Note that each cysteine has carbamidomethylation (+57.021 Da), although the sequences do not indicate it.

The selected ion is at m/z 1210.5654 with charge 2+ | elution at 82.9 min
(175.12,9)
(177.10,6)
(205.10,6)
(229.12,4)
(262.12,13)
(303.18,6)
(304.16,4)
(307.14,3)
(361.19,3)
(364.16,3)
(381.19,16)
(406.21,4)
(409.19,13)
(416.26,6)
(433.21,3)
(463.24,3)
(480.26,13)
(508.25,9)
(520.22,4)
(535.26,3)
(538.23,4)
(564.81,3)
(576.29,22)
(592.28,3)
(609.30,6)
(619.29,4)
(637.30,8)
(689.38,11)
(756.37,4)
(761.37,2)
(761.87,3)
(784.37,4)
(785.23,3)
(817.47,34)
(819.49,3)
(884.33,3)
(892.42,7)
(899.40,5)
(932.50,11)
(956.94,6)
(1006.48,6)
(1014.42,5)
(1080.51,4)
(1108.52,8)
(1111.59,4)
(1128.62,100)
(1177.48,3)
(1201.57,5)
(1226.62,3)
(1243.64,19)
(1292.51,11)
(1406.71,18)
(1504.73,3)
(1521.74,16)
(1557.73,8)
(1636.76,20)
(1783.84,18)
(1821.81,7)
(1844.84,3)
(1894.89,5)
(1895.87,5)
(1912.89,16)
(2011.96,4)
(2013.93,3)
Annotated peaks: y1 +R at 175.12; y2 +Q at 303.18; y3 +L at 416.26; y4 +C at 576.29; y5 +I at 689.38; y6 +K at 817.47; y7 +D at 932.50; y9 +PV at 1128.62; y10 +D at 1243.64; y11 +Y at 1406.71; y12 +D at 1521.74; y12²⁺ at 761.37; y13 +D at 1636.76; y14 +F at 1783.84; y14²⁺ at 892.42; y15 +E at 1912.89; y15²⁺ at 956.94; y16 +V at 2011.96; y16²⁺ at 1006.48; y18²⁺ +GF at 1108.52; b2 +GF at 205.10; b3 +G at 262.12; b4 +F at 409.19; b5 +V at 508.25; b6 +E at 637.30; b7 +F at 784.37; b8 +D at 899.40; b9 +D at 1014.42; b10 +Y at 1177.48; b11 +D at 1292.51; b16 at 1844.84; y9-NH3 at 1111.59; y10-NH3 at 1226.62; b6-H2O at 619.29; a2 at 177.10; a4 at 381.19; a5 at 480.26; a6 at 609.30; a7 at 756.37; precursor-H2O²⁺ at 1201.57; internal VE at 229.12; internal GFV at 304.16; internal GFVE at 433.21; y12²⁺ M+1 at 761.87
Peptide candidates:
  GFGFVEFDDYDPVDKICLQR (high, 99%)
Modified residues: only the fixed ones; Formula: C110H158N26O34S; Precursor mass error: +0.3 ppm; Explained intensity: 87%; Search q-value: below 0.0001; Protein: RRM domain-containing protein (100123675, A0A7M7PZM6); Protein positions: 150-169; Precursor neutral mass: 2419.116 Da

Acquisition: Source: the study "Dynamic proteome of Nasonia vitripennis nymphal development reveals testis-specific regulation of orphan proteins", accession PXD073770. The biological source of the sample is Nasonia vitripennis. The enzyme used for digestion was trypsin. These spectra were measured on Q Exactive HF.